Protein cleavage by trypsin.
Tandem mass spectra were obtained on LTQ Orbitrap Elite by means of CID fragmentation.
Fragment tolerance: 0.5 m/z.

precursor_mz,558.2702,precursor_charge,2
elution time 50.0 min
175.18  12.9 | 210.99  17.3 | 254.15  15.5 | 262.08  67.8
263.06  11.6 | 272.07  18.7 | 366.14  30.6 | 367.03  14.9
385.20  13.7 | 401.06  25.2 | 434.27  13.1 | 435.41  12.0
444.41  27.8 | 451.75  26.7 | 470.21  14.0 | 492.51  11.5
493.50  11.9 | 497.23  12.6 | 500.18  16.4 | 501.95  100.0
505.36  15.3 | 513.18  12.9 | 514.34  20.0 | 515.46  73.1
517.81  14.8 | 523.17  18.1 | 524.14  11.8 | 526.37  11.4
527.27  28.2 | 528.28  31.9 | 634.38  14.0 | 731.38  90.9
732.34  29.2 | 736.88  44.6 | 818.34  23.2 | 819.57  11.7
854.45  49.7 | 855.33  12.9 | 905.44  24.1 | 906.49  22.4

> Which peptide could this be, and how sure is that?
LPSSPEAGDSR
ID confidence: near certain
Alternatives: none

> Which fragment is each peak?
{"y1": 175.18, "b2": 210.99, "y2": 262.08, "y7 2+": 366.14, "b4": 385.20, "y4": 434.27, "y10 2+": 501.95, "y5": 505.36, "y6": 634.38, "y7": 731.38, "y7 M+1": 732.34, "y8": 818.34, "b9": 854.45, "b9 M+1": 855.33, "y9": 905.44}

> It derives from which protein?
Glycosyltransferase (CFC21_015053, A0A9R1DW77, Triticum aestivum), residues 265 to 275; the same sequence is also encoded elsewhere (other genes: 2).